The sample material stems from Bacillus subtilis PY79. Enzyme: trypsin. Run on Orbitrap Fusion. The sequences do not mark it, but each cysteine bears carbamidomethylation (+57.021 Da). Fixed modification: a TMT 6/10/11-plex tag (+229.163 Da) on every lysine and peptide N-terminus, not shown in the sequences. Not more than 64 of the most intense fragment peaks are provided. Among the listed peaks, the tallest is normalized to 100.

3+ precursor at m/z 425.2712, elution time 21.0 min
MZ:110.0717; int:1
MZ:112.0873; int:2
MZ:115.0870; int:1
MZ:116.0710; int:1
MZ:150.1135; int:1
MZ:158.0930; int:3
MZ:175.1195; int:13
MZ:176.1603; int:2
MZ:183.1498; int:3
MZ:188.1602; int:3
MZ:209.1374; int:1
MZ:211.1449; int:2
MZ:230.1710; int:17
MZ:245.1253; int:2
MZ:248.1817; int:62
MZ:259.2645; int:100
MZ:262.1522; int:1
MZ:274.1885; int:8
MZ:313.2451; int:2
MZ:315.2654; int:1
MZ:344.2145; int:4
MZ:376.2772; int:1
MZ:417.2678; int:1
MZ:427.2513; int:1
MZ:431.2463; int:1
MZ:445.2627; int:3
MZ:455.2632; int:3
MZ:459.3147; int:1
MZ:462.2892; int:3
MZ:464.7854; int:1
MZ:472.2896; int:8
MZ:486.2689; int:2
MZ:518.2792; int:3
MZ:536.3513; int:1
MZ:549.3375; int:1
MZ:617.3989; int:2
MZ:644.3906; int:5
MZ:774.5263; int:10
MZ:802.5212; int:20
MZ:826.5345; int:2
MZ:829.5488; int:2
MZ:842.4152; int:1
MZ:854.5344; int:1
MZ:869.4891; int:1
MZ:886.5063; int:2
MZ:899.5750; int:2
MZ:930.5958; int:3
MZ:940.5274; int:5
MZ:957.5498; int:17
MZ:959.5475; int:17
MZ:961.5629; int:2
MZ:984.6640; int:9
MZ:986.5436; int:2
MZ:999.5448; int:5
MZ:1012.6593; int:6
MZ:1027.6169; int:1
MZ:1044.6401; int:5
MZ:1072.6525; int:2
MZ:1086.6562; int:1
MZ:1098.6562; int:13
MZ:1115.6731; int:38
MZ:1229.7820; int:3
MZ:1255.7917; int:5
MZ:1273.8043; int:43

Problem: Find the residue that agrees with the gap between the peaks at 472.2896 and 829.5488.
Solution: That is a gap of 357.2592, so it matches lysine (K) with a TMT 6/10/11-plex tag (residue mass 357.2579).

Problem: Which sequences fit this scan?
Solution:
1. NTKPLSR (confidence 0.99)

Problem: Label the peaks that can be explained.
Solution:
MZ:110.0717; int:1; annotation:n/a
MZ:112.0873; int:2; annotation:immonium R-NH3
MZ:115.0870; int:1; annotation:n/a
MZ:116.0710; int:1; annotation:n/a
MZ:150.1135; int:1; annotation:n/a
MZ:158.0930; int:3; annotation:y1-NH3
MZ:175.1195; int:13; annotation:y1
MZ:176.1603; int:2; annotation:n/a
MZ:183.1498; int:3; annotation:n/a
MZ:188.1602; int:3; annotation:n/a
MZ:209.1374; int:1; annotation:n/a
MZ:211.1449; int:2; annotation:n/a
MZ:230.1710; int:17; annotation:intact tag
MZ:245.1253; int:2; annotation:y2-NH3
MZ:248.1817; int:62; annotation:n/a
MZ:259.2645; int:100; annotation:n/a
MZ:262.1522; int:1; annotation:y2
MZ:274.1885; int:8; annotation:n/a
MZ:313.2451; int:2; annotation:n/a
MZ:315.2654; int:1; annotation:n/a
MZ:344.2145; int:4; annotation:b1
MZ:376.2772; int:1; annotation:n/a
MZ:417.2678; int:1; annotation:a2
MZ:427.2513; int:1; annotation:b2-H2O
MZ:431.2463; int:1; annotation:n/a
MZ:445.2627; int:3; annotation:b2
MZ:455.2632; int:3; annotation:y4-NH3
MZ:459.3147; int:1; annotation:n/a
MZ:462.2892; int:3; annotation:n/a
MZ:464.7854; int:1; annotation:n/a
MZ:472.2896; int:8; annotation:y4
MZ:486.2689; int:2; annotation:n/a
MZ:518.2792; int:3; annotation:n/a
MZ:536.3513; int:1; annotation:n/a
MZ:549.3375; int:1; annotation:n/a
MZ:617.3989; int:2; annotation:n/a
MZ:644.3906; int:5; annotation:n/a
MZ:774.5263; int:10; annotation:a3
MZ:802.5212; int:20; annotation:b3
MZ:826.5345; int:2; annotation:n/a
MZ:829.5488; int:2; annotation:y5
MZ:842.4152; int:1; annotation:n/a
MZ:854.5344; int:1; annotation:n/a
MZ:869.4891; int:1; annotation:n/a
MZ:886.5063; int:2; annotation:n/a
MZ:899.5750; int:2; annotation:b4
MZ:930.5958; int:3; annotation:y6
MZ:940.5274; int:5; annotation:n/a
MZ:957.5498; int:17; annotation:n/a
MZ:959.5475; int:17; annotation:n/a
MZ:961.5629; int:2; annotation:n/a
MZ:984.6640; int:9; annotation:a5
MZ:986.5436; int:2; annotation:n/a
MZ:999.5448; int:5; annotation:n/a
MZ:1012.6593; int:6; annotation:b5
MZ:1027.6169; int:1; annotation:n/a
MZ:1044.6401; int:5; annotation:n/a
MZ:1072.6525; int:2; annotation:n/a
MZ:1086.6562; int:1; annotation:n/a
MZ:1098.6562; int:13; annotation:n/a
MZ:1115.6731; int:38; annotation:n/a
MZ:1229.7820; int:3; annotation:n/a
MZ:1255.7917; int:5; annotation:n/a
MZ:1273.8043; int:43; annotation:parent

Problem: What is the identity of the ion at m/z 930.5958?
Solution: At m/z 930.5958: y6, corresponding to the last 6 residues (TKPLSR), charge 1+.

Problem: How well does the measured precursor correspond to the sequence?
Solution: With a calculated m/z of 425.2713, the error comes to -0.2 ppm.

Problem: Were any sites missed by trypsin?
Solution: The peptide contains none.